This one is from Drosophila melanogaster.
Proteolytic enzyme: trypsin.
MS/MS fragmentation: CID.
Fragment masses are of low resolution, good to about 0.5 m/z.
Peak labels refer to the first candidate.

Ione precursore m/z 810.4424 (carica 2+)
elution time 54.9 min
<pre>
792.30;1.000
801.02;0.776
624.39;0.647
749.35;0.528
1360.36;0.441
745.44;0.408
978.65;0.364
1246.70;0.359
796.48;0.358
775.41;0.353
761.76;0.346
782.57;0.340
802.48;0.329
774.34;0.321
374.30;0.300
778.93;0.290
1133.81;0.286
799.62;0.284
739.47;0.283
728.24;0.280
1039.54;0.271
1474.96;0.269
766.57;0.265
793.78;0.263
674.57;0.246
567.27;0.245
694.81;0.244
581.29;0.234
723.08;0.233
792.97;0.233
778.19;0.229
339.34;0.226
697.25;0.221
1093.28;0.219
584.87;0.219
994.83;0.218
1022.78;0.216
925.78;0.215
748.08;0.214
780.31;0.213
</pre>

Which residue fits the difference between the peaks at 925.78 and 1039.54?
Observed difference: 113.76. Matching residue: asparagine (N). Residue mass: 114.04.

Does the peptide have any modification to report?
Yes, cyclisation to pyroglutamate on the N-terminus.

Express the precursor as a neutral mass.
The neutral mass is 1618.870 Da, from (m/z − 1.00728) × 2.

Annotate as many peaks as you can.
m/z 339.34: b3
m/z 374.30: y3
m/z 567.27: b10^2
m/z 581.29: b5
m/z 584.87: y10^2
m/z 624.39: y5
m/z 796.48: b7
m/z 801.02: parent-H2O^2
m/z 925.78: y8
m/z 1039.54: y9
m/z 1246.70: b11

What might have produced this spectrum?
(pyro)-QQVLENTSLHIINK
Reliability: near certain, 99%

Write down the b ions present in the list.
b3, b5, b7, b10 and b11.

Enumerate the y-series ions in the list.
y3, y5, y8, y9 and y10.

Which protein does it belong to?
Nipped-B protein (Nipped-B, Q7PLI2), residues 324 to 337 (shared; other genes: 1).

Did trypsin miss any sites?
No site was missed.